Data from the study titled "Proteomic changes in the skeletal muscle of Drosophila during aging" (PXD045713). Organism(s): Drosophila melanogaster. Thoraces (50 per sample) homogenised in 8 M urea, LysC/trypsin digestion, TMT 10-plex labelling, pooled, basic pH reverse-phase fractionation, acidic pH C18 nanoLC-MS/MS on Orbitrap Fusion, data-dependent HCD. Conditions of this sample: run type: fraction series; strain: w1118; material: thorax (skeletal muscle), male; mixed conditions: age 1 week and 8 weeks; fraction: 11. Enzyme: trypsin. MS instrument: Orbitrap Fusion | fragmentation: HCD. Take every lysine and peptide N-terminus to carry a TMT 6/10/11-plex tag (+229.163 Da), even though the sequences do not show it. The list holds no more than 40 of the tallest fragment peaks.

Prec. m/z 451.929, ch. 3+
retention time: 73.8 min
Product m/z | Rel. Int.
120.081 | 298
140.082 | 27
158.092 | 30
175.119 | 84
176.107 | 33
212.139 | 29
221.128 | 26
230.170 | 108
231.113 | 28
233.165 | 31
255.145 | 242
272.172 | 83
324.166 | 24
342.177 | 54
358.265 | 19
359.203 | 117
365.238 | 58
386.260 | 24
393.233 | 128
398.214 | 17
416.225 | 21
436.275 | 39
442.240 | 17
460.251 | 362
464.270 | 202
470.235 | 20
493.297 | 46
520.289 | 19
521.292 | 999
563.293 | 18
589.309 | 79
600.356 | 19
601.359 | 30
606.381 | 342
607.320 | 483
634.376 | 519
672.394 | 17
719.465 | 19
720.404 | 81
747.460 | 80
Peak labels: [(175.119, "y1 +R"), (272.172, "y2 +P"), (359.203, "y3 +S"), (460.251, "y4 +T"), (607.320, "y5 +F"), (720.404, "y6 +I"), (393.233, "b1 +Y"), (464.270, "b2 +A"), (521.292, "b3 +G"), (634.376, "b4 +I"), (747.460, "b5 +I"), (158.092, "y1-NH3"), (255.145, "y2-NH3"), (342.177, "y3-NH3"), (442.240, "y4-H2O"), (589.309, "y5-H2O"), (365.238, "a1"), (436.275, "a2"), (493.297, "a3"), (606.381, "a4"), (719.465, "a5"), (120.081, "immonium F"), (230.170, "whole tag")]
Proposed sequence: YAGIIFTSPR - very high, 99%
Mods: only the fixed ones; Elemental formula: C61[13C]4H101N14[15N]O16; Explained intensity: 92%; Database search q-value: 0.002